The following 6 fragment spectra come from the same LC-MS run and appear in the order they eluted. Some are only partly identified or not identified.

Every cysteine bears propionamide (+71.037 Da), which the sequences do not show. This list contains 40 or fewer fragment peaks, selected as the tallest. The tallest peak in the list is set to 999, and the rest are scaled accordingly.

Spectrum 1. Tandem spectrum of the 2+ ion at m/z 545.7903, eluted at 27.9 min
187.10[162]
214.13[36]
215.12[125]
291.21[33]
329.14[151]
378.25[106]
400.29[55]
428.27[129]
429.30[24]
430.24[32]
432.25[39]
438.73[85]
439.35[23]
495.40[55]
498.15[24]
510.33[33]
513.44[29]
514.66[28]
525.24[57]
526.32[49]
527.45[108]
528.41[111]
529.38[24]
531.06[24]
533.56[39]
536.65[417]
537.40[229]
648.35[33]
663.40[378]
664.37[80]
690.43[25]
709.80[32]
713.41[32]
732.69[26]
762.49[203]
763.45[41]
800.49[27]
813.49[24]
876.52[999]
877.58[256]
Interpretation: TLNVN(+0.98)GISGSK, probability 0.98
PTMs: deamidation on N5
Error: -0.5 ppm
Precursor neutral mass: 1089.566 Da
Peaks accounted for:
187.10,a2
215.12,b2
291.21,y3
329.14,b3
378.25,y4
400.29,a4
428.27,b4
429.30,b4 13C
438.73,y9(2+)
495.40,y10(2+)
525.24,b5-H2O
536.65,prec-H2O(2+)
663.40,y7
664.37,y7 13C
713.41,b7
762.49,y8
763.45,y8 13C
800.49,b8
876.52,y9
877.58,y9 13C

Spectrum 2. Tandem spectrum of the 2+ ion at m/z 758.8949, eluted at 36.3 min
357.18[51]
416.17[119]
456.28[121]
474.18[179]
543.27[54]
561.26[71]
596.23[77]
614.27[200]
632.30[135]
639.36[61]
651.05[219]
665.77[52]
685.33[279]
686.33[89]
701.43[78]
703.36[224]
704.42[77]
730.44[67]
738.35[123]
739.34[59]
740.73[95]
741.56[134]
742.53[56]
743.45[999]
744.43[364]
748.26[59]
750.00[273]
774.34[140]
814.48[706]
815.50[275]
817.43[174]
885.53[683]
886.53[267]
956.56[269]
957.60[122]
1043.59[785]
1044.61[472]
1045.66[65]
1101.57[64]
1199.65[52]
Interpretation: SETGVSAAAPSVEALK, probability 0.90
PTMs: none
Error: -1.8 ppm
Precursor neutral mass: 1515.775 Da
Peaks accounted for:
357.18,b4-H2O
456.28,b5-H2O
474.18,b5
543.27,b6-H2O
561.26,b6
614.27,b7-H2O
632.30,b7
651.05,y14(2+)
685.33,b8-H2O
686.33,b8-H2O 13C
703.36,b8
704.42,b8 13C
743.45,y7
744.43,y7 13C
750.00,prec-H2O(2+)
774.34,b9
814.48,y8
815.50,y8 13C
885.53,y9
886.53,y9 13C
956.56,y10
957.60,y10 13C
1043.59,y11
1044.61,y11 13C
1199.65,y13

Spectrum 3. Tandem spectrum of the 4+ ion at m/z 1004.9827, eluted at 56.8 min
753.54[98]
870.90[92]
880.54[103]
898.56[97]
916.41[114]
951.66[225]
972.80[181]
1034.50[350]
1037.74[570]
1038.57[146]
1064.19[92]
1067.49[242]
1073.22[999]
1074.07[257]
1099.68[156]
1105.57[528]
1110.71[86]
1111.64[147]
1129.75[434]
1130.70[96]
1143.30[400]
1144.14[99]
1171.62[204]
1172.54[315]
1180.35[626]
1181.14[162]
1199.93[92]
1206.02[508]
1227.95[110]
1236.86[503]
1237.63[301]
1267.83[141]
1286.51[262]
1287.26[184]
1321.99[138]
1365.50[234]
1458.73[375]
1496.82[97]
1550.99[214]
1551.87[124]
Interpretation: GSAGETSINVNAGESAVITIAATDTNNNVDKDYHPDQVK with an M+1 precursor, probability 0.55; or GSAGETSINVNAGESAVITIAATDTNN(+0.98)NVDKDYHPDQVK, probability 0.10; or GSAGETSINVNAGESAVITIAATDTN(+0.98)NNVDKDYHPDQVK, probability 0.10; or something else, probability 0.25
Precursor neutral mass: 4015.902 Da (M+1 peak)
Peaks accounted for (best match):
753.54,y20(3+)
870.90,b19-H2O(2+)
898.56,b10-H2O
916.41,b10
951.66,y16(2+)
972.80,y27(3+)
1034.50,y29(3+)
1037.74,y18(2+)
1064.19,y19-H2O(2+)
1067.49,y30(3+)
1073.22,y19(2+)
1105.57,y31(3+)
1111.64,y9-H2O
1129.75,y20(2+) or y9
1143.30,y32(3+)
1180.35,y21(2+)
1206.02,y34(3+)
1236.86,y22(2+)
1267.83,y36(3+)
1286.51,y23(2+)
1321.99,y24(2+)
1365.50,y25(2+)
1550.99,y29(2+)

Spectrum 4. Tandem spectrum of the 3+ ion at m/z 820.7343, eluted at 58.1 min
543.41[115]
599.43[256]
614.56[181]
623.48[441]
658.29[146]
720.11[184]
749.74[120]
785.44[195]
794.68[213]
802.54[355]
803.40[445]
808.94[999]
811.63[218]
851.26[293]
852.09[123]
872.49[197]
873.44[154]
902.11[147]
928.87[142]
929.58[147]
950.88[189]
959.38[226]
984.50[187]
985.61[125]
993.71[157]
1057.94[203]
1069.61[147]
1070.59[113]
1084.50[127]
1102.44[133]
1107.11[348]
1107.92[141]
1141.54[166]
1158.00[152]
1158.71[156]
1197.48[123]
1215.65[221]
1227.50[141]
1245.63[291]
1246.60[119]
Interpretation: AGTVTLDGTGQTISGN(+0.98)NSFYNLTK, probability 0.45; or AGTVTLDGTGQTISGNN(+0.98)SFYNLTK, probability 0.40; or something else, probability 0.15
Precursor neutral mass: 2459.181 Da
Peaks accounted for (best match):
543.41,b6
599.43,b13-H2O(2+)
623.48,y11(2+)
658.29,b7
785.44,y6
872.49,y7
902.11,y17(2+)
959.38,y18(2+)
984.50,b11-NH3 or b20-H2O(2+)
993.71,b20(2+)
1084.50,y9-NH3 or b12-H2O
1107.11,b22(2+)
1141.54,y10-NH3
1158.71,y10
1215.65,b13
1245.63,y11
1246.60,y11 13C

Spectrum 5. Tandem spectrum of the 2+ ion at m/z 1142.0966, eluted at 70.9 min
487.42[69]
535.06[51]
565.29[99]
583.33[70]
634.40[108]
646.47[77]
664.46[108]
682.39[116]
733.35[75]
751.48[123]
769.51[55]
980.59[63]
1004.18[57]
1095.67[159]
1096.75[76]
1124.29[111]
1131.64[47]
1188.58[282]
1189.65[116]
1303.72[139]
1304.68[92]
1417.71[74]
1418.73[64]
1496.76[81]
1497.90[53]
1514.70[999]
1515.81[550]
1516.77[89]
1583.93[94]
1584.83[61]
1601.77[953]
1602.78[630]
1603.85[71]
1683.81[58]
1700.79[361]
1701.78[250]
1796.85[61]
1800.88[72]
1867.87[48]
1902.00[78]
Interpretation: APTITVVSPNN(+0.98)GTEEWVAGLVK, probability 0.90
PTMs: deamidation on N11
Error: -0.3 ppm
Precursor neutral mass: 2282.179 Da
Peaks accounted for:
487.42,y5
565.29,b6-H2O
583.33,b6
664.46,b7-H2O
682.39,b7
751.48,b8-H2O
769.51,b8
980.59,b10
1095.67,b11
1096.75,b11 13C
1131.64,y10
1188.58,y11
1189.65,y11 13C
1303.72,y12
1304.68,y12 13C
1417.71,y13
1418.73,y13 13C
1496.76,y14-H2O
1497.90,y14-H2O 13C
1514.70,y14
1515.81,y14 13C
1601.77,y15
1602.78,y15 13C
1683.81,y16-NH3
1700.79,y16
1701.78,y16 13C
1796.85,b17
1867.87,b18

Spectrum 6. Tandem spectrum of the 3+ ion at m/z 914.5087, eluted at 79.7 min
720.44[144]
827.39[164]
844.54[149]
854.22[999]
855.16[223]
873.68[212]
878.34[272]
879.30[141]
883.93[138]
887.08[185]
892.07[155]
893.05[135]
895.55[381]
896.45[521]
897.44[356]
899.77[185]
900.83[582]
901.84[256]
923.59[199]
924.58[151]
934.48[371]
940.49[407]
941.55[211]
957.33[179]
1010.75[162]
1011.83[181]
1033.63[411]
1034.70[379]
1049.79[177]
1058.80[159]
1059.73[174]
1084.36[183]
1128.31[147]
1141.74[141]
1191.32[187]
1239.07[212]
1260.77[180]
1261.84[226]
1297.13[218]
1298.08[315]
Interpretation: LQNEPMNIPETLVNLVDVFITLVK with an M+2 precursor, probability 0.90
PTMs: none
Precursor neutral mass: 2740.504 Da (M+2 peak)
Peaks accounted for:
720.44,y6
827.39,b7
854.22,b15(2+)
900.83,y16(2+)
934.48,y8
940.49,b8
941.55,b8 13C
957.33,y17(2+)
1010.75,b18(2+)
1033.63,y9
1084.36,b19(2+)
1128.31,y20(2+)
1191.32,b21(2+)
1260.77,y11
1297.13,b23(2+)

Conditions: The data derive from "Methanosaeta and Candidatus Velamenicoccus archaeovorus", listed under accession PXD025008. Differential ultracentrifugation (10 000 S and 100 S), protein extraction, SDS-PAGE with 10 slices per lane, in-gel trypsin digestion, C18 ZipTip cleanup, Easy-nLC II nano-HPLC with LTQ Orbitrap Velos MS/MS. Recorded for this sample: run type: fraction series; organism: Methanosaeta and Candidatus Velamenicoccus archaeovorus (enrichment culture); material: cells; medium: methanogenic medium with limonene as carbon source; extract: 10 000 S pellet (10kS cells); fraction: gel slice 02. Protease: trypsin. MS2 spectra: CID, acquired on LTQ Orbitrap Velos. Fragment masses are of low resolution, good to about 0.5 m/z.